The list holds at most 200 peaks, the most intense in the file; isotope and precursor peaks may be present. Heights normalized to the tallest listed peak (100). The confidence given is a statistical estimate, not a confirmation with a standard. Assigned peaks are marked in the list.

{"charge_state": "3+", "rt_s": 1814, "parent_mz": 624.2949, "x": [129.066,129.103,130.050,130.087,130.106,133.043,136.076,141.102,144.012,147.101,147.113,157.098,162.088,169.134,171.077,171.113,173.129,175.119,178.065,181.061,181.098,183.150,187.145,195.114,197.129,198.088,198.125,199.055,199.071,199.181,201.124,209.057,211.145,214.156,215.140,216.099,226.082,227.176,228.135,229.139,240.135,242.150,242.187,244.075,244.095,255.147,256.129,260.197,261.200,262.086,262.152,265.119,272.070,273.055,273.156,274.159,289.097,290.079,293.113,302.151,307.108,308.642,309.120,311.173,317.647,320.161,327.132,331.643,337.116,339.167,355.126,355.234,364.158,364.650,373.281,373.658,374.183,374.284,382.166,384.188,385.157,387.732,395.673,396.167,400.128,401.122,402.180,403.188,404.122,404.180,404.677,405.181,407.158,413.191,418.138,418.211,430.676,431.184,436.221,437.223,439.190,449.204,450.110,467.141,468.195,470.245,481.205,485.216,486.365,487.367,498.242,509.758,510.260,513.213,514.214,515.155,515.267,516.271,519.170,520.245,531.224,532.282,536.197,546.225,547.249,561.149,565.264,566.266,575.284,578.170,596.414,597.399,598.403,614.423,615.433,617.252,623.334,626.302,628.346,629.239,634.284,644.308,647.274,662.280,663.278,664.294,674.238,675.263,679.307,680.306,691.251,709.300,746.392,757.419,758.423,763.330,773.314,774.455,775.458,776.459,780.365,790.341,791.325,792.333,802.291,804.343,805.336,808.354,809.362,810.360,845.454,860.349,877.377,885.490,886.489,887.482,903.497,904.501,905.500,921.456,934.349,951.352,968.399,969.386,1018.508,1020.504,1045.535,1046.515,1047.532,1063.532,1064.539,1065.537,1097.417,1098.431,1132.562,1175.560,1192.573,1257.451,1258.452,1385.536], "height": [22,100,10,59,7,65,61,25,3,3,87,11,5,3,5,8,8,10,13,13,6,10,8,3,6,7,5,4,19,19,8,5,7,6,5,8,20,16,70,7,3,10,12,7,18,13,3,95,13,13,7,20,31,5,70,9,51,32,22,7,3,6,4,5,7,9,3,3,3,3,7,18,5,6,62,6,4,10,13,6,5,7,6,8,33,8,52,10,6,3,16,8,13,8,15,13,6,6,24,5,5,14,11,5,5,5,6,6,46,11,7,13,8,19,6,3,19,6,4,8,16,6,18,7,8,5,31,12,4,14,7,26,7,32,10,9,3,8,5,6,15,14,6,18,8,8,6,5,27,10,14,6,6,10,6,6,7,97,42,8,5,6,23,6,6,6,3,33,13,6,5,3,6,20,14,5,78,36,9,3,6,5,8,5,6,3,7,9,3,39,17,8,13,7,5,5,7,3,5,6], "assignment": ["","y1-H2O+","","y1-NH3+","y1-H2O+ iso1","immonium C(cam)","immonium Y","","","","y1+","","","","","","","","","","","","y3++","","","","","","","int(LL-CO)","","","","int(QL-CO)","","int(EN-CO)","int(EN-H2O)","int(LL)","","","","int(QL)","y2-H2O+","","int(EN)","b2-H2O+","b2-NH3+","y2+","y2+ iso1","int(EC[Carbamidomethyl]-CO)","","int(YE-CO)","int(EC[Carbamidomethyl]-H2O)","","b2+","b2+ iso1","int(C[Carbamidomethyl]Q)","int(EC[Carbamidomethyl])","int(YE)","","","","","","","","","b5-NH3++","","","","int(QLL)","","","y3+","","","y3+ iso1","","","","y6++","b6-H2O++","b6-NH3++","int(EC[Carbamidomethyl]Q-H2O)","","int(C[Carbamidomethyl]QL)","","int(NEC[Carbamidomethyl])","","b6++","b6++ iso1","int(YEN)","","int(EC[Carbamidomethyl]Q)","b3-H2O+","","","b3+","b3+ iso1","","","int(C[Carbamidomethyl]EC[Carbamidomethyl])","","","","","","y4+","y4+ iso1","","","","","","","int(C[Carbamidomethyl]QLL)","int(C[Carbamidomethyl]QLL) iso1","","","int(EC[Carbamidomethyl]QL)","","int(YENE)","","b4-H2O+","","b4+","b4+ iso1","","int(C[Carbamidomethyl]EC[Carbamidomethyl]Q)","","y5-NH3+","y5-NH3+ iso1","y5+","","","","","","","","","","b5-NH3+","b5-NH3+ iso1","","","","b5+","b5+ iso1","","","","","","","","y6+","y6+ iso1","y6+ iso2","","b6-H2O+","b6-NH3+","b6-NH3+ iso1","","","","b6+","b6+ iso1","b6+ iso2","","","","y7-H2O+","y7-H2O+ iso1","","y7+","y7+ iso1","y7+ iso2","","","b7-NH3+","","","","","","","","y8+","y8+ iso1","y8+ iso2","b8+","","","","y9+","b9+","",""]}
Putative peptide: [Carbamidomethyl]-SKYENEC[Carbamidomethyl]EC[Carbamidomethyl]QLLLK
Probability correct: 60%
Alternatives: SK[Carbamidomethyl]YENEC[Carbamidomethyl]EC[Carbamidomethyl]QLLLK [10%]
Observed mass: 1869.863 Da

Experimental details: Biological source: Homo sapiens. Enzyme: trypsin. Mass spectrometer Q Exactive, fragmentation HCD.